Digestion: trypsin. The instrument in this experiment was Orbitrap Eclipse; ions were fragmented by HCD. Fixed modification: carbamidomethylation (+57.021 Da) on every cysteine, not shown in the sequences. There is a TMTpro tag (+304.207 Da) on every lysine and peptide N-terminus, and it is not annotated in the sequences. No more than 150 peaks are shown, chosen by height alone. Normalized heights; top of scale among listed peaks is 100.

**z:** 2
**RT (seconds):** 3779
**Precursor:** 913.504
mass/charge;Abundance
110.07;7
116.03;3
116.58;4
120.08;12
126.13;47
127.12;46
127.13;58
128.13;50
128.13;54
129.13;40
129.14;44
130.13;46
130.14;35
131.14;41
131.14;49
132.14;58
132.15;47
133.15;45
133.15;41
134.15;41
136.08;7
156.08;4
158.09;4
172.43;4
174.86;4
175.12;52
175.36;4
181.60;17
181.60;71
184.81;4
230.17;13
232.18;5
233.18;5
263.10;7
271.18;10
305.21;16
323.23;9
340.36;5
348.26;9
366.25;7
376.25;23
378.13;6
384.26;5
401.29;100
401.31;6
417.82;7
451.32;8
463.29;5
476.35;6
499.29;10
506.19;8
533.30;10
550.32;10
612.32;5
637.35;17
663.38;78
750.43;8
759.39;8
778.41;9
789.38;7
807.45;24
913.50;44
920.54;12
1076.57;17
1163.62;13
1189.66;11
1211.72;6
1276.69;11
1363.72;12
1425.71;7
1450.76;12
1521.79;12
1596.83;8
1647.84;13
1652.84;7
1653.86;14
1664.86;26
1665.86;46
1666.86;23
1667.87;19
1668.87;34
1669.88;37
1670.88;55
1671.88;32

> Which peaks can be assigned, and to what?
175.12 = y1, 401.29 = y3, 663.38 = y5, 778.41 = y6, 1076.57 = y9, 1189.66 = y10, 1276.69 = y11, 1363.72 = y12, 1450.76 = y13, 376.25 = b1, 463.29 = b2, 550.32 = b3, 637.35 = b4, 750.43 = b5, 807.45 = b6, 920.54 = b7, 1163.62 = b9, 1425.71 = b11, 158.09 = y1-NH3, 271.18 = y2-NH3, 384.26 = y3-NH3, 499.29 = y4-NH3, 1521.79 = b12-NH3, 348.26 = a1, 913.50 = prec++, 263.10 = internal-DF, 378.13 = internal-DFD, 506.19 = internal-QDFD, 120.08 = F immonium, 305.21 = intact tag, 126.13 = tag reporter, 127.12 = tag reporter, 127.13 = tag reporter, 128.13 = tag reporter, 128.13 = tag reporter, 129.13 = tag reporter, 129.14 = tag reporter, 130.13 = tag reporter, 130.14 = tag reporter, 131.14 = tag reporter, 131.14 = tag reporter, 132.14 = tag reporter, 132.15 = tag reporter, 133.15 = tag reporter, 133.15 = tag reporter, 134.15 = tag reporter

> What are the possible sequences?
ASSSLGLQDFDLLR
How sure: 0.99
Alternative assignments: nothing close

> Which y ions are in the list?
y1, y3, y5, y6, y9, y10, y11, y12 and y13.